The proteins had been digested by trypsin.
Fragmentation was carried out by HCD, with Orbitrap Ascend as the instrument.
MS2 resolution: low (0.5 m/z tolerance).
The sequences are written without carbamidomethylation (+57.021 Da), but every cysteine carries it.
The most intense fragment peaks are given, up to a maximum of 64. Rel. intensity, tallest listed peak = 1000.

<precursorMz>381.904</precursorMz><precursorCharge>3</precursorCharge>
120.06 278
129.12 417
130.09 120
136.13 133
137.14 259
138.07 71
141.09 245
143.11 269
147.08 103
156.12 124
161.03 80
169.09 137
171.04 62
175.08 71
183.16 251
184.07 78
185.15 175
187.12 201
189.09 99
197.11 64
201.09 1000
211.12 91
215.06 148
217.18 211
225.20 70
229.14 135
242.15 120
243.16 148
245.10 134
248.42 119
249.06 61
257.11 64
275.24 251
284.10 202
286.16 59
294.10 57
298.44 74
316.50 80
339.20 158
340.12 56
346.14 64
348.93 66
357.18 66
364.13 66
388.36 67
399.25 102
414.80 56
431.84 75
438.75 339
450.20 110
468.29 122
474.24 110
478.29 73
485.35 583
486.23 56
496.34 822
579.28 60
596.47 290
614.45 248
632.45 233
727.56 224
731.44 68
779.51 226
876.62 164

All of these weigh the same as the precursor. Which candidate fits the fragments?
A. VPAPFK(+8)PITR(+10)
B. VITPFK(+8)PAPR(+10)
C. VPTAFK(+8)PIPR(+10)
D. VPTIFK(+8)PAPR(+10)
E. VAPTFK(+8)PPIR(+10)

Selected: A, VPAPFK(+8)PITR(+10).

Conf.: 99%
Assignments: y1 at 185.15; y2 at 286.16; y3 at 399.25; y4 at 496.34; y5 at 632.45; y6 at 779.51; y7 at 876.62; y7^2 at 438.75; y8^2 at 474.24; b2 at 197.11; y4-18 at 478.29; y5-18 at 614.45; a2 at 169.09; imm F at 120.06